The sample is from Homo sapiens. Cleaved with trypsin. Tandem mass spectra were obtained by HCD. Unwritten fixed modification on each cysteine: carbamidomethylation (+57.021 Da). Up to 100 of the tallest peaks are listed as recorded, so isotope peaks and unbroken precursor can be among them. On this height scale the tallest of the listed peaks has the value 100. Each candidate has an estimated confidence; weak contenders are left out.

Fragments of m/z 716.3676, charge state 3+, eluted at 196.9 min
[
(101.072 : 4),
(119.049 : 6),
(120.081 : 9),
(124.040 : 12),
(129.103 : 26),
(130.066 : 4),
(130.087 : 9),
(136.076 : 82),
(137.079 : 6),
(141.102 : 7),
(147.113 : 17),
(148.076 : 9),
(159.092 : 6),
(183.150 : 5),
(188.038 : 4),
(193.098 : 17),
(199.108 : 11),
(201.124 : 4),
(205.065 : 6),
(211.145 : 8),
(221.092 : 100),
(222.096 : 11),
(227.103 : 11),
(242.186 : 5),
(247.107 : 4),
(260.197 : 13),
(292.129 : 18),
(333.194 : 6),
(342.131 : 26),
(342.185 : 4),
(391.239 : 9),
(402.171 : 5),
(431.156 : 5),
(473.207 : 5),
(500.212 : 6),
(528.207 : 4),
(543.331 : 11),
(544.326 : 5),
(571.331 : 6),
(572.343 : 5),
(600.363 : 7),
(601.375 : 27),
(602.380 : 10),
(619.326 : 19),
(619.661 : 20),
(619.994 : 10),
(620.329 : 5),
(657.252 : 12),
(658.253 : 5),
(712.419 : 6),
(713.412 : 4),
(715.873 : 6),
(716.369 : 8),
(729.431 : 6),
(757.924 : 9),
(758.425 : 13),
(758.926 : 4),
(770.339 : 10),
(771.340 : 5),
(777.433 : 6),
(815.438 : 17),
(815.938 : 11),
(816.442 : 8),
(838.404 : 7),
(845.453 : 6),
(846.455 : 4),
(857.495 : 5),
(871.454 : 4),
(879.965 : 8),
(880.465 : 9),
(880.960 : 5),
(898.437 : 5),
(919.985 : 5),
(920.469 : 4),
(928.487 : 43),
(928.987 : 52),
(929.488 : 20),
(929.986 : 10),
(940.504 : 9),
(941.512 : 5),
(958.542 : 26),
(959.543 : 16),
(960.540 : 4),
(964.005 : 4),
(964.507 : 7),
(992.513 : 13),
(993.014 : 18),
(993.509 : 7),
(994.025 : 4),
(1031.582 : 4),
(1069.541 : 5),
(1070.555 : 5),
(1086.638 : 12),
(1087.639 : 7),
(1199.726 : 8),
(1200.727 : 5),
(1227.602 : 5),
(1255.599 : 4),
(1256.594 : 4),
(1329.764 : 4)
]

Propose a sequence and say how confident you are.
YGAPEDWELKTQQPLMLK
ID confidence: 0.99

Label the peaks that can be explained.
y1 147.113
y2 260.197
y3 391.239
y5 601.375
y6 729.431
y7 857.495
y8 958.542
y9 1086.638
y10 1199.726
y10²⁺ 600.363
y12²⁺ 757.924
y13²⁺ 815.438
y14²⁺ 879.965
y15²⁺ 928.487
y15³⁺ 619.326
y16²⁺ 964.005
y17²⁺ 992.513
b2 221.092
b3 292.129
y1-H2O 129.103
y1-NH3 130.087
y2-H2O 242.186
y14-NH3²⁺ 871.454
y15-NH3²⁺ 919.985
b5-H2O 500.212
a2 193.098
prec³⁺ 716.369
internal PL-CO 183.150
internal PE-CO 199.108
internal PL 211.145
internal PE 227.103
internal PED 342.131
internal PLM 342.185
internal EDW 431.156
internal PEDW 528.207
internal PEDWE 657.252
internal PEDWEL 770.339
immonium Q 101.072
immonium Y 136.076
immonium W 159.092
immonium Y M+1 137.079
b2 M+1 222.096
y5 M+1 602.380
y15³⁺ M+1 619.661
y15³⁺ M+2 619.994
y15³⁺ M+3 620.329
internal PEDWE M+1 658.253
y12²⁺ M+1 758.425
y12²⁺ M+2 758.926
internal PEDWEL M+1 771.340
y13²⁺ M+1 815.938
y13²⁺ M+2 816.442
y14²⁺ M+1 880.465
y14²⁺ M+2 880.960
y15²⁺ M+1 928.987
y15²⁺ M+2 929.488
y15²⁺ M+3 929.986
y8 M+1 959.543
y8 M+2 960.540
y16²⁺ M+1 964.507
y17²⁺ M+1 993.014
y17²⁺ M+2 993.509
y9 M+1 1087.639
y10 M+1 1200.727